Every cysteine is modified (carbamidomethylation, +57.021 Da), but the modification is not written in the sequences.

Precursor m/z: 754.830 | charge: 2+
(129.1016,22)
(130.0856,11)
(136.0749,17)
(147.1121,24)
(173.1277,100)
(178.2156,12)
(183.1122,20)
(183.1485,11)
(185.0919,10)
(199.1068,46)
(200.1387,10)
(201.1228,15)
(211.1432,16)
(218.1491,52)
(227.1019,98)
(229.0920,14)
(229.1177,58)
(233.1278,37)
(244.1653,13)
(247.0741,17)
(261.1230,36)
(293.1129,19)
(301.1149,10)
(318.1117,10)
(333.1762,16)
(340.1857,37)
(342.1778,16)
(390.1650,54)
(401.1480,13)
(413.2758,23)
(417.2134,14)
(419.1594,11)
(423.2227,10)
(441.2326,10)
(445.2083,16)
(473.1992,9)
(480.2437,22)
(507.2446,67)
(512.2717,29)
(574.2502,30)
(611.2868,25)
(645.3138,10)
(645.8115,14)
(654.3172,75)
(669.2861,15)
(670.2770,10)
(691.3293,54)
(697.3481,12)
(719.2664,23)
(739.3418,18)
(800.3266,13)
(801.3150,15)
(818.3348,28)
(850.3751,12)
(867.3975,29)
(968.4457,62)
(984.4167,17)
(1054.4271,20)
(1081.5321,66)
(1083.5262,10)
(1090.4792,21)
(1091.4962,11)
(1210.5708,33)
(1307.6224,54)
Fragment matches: y4 = 507.2446, y6 = 691.3293, b2 = 247.0741, b3 = 318.1117, b4 = 419.1594, b7 = 719.2664, b8 = 818.3348, y2-H2O = 229.1177, b4-H2O = 401.1480, b8-H2O = 800.3266, b8-NH3 = 801.3150, b10-H2O = 984.4167, int AND = 301.1149, int PYE = 390.1650, int PSPY = 445.2083, int PSPYE = 574.2502, immonium Y = 136.0749
Best hit: MDATANDVPSPYEV (prob. 0.90)
PTMs: none; Chemical formula: C64H97N15O25S; Cleavages seen: 6 of 13; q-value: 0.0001; Taxon: Homo sapiens; Measured neutral mass: 1507.645 Da; Residues whose order the peaks leave open: M1-D2, A5-D7, P9-S10, P11-V14

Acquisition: Organism: Homo sapiens. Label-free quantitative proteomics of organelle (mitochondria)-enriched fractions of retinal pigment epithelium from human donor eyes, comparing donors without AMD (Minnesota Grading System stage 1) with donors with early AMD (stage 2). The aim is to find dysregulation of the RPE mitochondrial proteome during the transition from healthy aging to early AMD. The enzyme used for digestion was trypsin. The spectra were recorded on Orbitrap Fusion Lumos.